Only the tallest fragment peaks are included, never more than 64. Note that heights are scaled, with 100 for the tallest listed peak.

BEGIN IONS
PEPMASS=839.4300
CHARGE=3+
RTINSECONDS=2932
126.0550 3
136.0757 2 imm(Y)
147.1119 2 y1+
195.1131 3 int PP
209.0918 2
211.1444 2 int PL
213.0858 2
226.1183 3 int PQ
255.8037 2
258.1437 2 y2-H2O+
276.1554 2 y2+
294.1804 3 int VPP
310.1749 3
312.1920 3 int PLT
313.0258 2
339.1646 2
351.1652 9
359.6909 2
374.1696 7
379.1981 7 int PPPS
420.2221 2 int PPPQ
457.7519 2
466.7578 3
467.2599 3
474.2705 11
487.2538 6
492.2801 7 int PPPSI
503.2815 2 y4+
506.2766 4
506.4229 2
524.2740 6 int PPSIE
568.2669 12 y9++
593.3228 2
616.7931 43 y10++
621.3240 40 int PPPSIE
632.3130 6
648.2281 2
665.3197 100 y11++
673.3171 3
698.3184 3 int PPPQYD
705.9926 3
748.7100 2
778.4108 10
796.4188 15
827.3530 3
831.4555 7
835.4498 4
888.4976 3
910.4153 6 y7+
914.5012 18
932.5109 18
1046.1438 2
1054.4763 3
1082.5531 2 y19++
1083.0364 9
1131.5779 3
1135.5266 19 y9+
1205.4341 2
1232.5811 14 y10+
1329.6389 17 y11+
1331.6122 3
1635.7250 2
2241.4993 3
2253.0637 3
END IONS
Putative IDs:
1. [Acetyl]-NVPPPSIEPLTPPPQYDEVQEK	probable, 90%
Modifications: acetylation on the N-terminus
Molecular formula: C114H174N26O38
Error: +7.9 ppm
Explained intensity: 61%
Bond coverage: 8 of 21
Protein match: Transmembrane protein 51 (TMEM51, Q9NW97)
Position in protein: 224-245
Organism: Homo sapiens

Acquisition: Sample origin: Homo sapiens. Digestion protease: trypsin. Precursors were fragmented using HCD.